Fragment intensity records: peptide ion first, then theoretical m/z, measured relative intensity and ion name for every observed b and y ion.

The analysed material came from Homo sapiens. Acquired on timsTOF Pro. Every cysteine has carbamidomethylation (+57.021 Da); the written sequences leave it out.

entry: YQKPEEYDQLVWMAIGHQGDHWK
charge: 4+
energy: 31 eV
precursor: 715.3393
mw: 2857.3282
mz_array: [292.13,333.19,420.22,454.21,469.72,470.25,482.72,527.23,539.26,574.78,591.26,640.30,642.30,646.32,647.80,697.34,733.34,770.36,775.36,782.88,839.42,891.41,903.45,907.42,938.43,960.96,964.44,1042.49,1053.45,1077.52,1148.56,1181.51,1220.06,1279.60,1294.59,1393.66,1465.68,1677.83]
intensity_array: [21,22,67,62,55,46,64,21,38,50,78,39,68,19,45,53,80,8,36,100,43,50,9,36,19,39,17,53,36,33,46,9,57,68,21,10,33,33]
annotation: ["b2","y2","b3","y7 2+","b7 2+","y3","y8 2+","b8 2+","y9 2+","y10 2+","b9 2+","y11 2+","y5","b5","b10 2+","b11 2+","y12 2+","y6","b6","y13 2+","y14 2+","b14 2+","y15 2+","y7","b7","y16 2+","y8","y17 2+","b8","y9","y10","b9","y20 2+","y11","b10","b11","y12","y14"]

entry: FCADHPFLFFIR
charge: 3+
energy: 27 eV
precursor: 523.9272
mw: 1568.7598
mz_array: [316.12,435.27,494.17,538.81,568.26,582.34,596.32,631.23,631.84,695.42,711.85,728.28,842.49,875.35,939.55,988.43,1191.63]
intensity_array: [100,53,49,63,57,20,59,26,81,21,21,28,21,12,74,9,30]
annotation: ["b5 2+","y3","b4","y8 2+","b9 2+","y4","y9 2+","b5","y10 2+","y5","y11 2+","b6","y6","b7","y7","b8","y9"]

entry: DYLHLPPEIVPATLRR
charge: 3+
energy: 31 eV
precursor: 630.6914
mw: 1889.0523
mz_array: [273.18,357.22,370.19,392.18,418.72,463.30,527.82,529.24,545.35,576.35,616.39,624.87,642.32,673.36,681.42,713.44,739.38,749.95,806.49,812.51,925.59,965.47,1054.64,1078.56,1151.69,1177.63,1248.74]
intensity_array: [11,24,17,7,14,22,10,37,14,15,7,100,24,15,29,36,10,17,24,17,10,8,9,2,6,5,2]
annotation: ["y4 2+","y6 2+","b6 2+","b3","b7 2+","y8 2+","y9 2+","b4","y4","y10 2+","y5","y11 2+","b5","b12 2+","y12 2+","y6","b6","y13 2+","y14 2+","y7","y8","b8","y9","b9","y10","b10","y11"]

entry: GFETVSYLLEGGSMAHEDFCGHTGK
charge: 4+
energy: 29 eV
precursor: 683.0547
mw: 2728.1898
mz_array: [334.14,403.68,435.19,442.24,499.26,594.25,621.29,629.77,659.29,695.29,738.80,767.31,784.35,795.82,806.36,860.35,916.89,921.39,973.43,1054.96,1098.48]
intensity_array: [91,71,22,84,33,71,74,67,33,69,34,67,45,86,17,72,91,76,100,67,71]
annotation: ["b3","y7 2+","b4","y4","y5","y10 2+","b6","y11 2+","y6","y12 2+","y13 2+","y14 2+","b7","y15 2+","y7","y16 2+","y17 2+","y8","y18 2+","y19 2+","y20 2+"]

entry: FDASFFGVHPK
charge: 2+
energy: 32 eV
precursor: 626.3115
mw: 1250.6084
mz_array: [263.10,334.14,381.22,421.17,537.31,568.24,684.38,772.33,831.45,918.48,989.52,1008.46,1104.55]
intensity_array: [41,75,90,99,18,100,100,11,89,12,50,51,51]
annotation: ["b2","b3","y3","b4","y5","b5","y6","b7","y7","y8","y9","b9","y10"]

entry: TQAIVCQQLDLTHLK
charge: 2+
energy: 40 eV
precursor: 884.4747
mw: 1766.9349
mz_array: [230.11,301.15,397.26,414.23,498.30,513.30,611.39,673.33,726.41,839.50,967.56,1095.62,1157.56,1255.65,1354.71,1371.69,1467.80,1538.84]
intensity_array: [52,100,32,62,17,37,46,16,8,49,31,14,21,42,42,25,50,43]
annotation: ["b2","b3","y3","b4","y4","b5","y5","b6","y6","y7","y8","y9","b10","y10","y11","b12","y12","y13"]

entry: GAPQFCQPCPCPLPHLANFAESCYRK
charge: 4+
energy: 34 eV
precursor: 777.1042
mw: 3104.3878
mz_array: [501.25,623.29,661.28,713.34,789.33,796.89,842.38,901.95,913.42,966.44,1030.50,1046.42,1060.49,1096.99,1110.51,1159.04,1245.57]
intensity_array: [57,100,51,30,15,14,96,61,11,15,65,26,31,76,57,12,45]
annotation: ["b5","y10 2+","b6","y5","b7","y13 2+","y6","y15 2+","y7","b17 2+","y17 2+","b9","y8","b19 2+","y18 2+","y19 2+","y10"]

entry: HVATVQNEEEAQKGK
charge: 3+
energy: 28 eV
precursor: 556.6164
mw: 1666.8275
mz_array: [308.17,508.29,531.32,580.78,636.35,660.37,1032.50,1336.61]
intensity_array: [69,26,33,52,21,100,33,33]
annotation: ["b3","b5","y5","y10 2+","b6","y6","y9","b12"]

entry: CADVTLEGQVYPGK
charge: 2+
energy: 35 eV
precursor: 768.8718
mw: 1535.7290
mz_array: [232.08,301.19,347.10,446.17,464.25,547.22,660.30,691.38,748.40,877.44,974.42,990.53,1073.49,1091.57,1190.64,1236.56,1305.67,1376.71]
intensity_array: [20,100,67,11,53,8,61,17,50,8,18,50,10,40,17,59,39,19]
annotation: ["b2","y3","b3","b4","y4","b5","b6","y6","y7","y8","b9","y9","b10","y10","y11","b11","y12","y13"]

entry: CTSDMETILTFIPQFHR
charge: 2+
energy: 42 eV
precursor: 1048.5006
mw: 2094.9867
mz_array: [464.14,595.19,684.36,724.23,797.44,938.36,944.51,1045.56,1051.44,1152.49,1158.64,1299.56,1412.64,1501.82,1632.86]
intensity_array: [29,67,80,50,100,14,74,76,86,33,15,18,45,15,15]
annotation: ["b4","b5","y5","b6","y6","b8","y7","y8","b9","b10","y9","b11","b12","y12","y13"]

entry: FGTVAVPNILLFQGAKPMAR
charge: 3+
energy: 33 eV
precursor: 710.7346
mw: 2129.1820
mz_array: [205.10,306.14,405.21,474.25,476.25,575.32,602.34,672.37,729.92,730.40,778.44,858.46,863.50,992.06,1005.53,1118.61,1231.70]
intensity_array: [100,34,11,86,89,62,43,11,26,9,49,11,44,27,80,9,32]
annotation: ["b2","b3","b4","y4","b5","b6","y5","b7","y13 2+","y7","y14 2+","y8","y16 2+","y19 2+","y9","y10","y11"]

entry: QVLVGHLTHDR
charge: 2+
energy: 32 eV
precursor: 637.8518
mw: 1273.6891
mz_array: [341.22,497.31,528.25,634.37,641.34,778.40,934.49]
intensity_array: [50,63,80,13,26,100,39]
annotation: ["b3","b5","y4","b6","y5","y6","y8"]